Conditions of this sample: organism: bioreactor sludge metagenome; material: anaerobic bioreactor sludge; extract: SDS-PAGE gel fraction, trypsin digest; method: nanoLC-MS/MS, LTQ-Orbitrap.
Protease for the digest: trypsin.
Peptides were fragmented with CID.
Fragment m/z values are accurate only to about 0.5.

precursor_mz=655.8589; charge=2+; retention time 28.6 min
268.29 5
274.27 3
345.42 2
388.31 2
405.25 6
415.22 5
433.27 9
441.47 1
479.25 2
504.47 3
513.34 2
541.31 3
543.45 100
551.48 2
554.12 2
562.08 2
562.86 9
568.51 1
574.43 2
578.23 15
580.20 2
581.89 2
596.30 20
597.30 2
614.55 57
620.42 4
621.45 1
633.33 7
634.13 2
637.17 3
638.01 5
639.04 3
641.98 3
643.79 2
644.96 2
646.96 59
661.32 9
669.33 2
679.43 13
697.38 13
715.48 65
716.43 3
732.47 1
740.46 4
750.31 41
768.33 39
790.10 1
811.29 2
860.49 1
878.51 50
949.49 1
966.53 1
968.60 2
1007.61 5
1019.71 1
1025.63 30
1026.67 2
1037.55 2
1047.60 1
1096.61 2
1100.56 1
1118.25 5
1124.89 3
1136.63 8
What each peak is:
274.27	y2+
543.45	y5+
614.55	y6+
715.48	y7+
878.51	y8+
1025.63	y9+
513.34	y9++
562.86	y10++
433.27	b4+
596.30	b5+
697.38	b6+
768.33	b7+
966.53	b9+
1136.63	b11+
1007.61	y9-H2O+
268.29	b3-H2O+
415.22	b4-H2O+
578.23	b5-H2O+
679.43	b6-H2O+
750.31	b7-H2O+
405.25	a4+
669.33	a6+
740.46	a7+
646.96	prec-H2O++
597.30	b5+ iso1
716.43	y7+ iso1
1026.67	y9+ iso1
Likeliest peptide: VSVFYTAPTAVR
Confidence: confident
Not ruled out: nothing close
PTMs: none
Elemental formula: C61H95N15O17
Precursor error: +0.2 ppm
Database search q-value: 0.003
Observed mass: 1309.703 Da
Residues the ladder does not order: V1-S2, P8-T9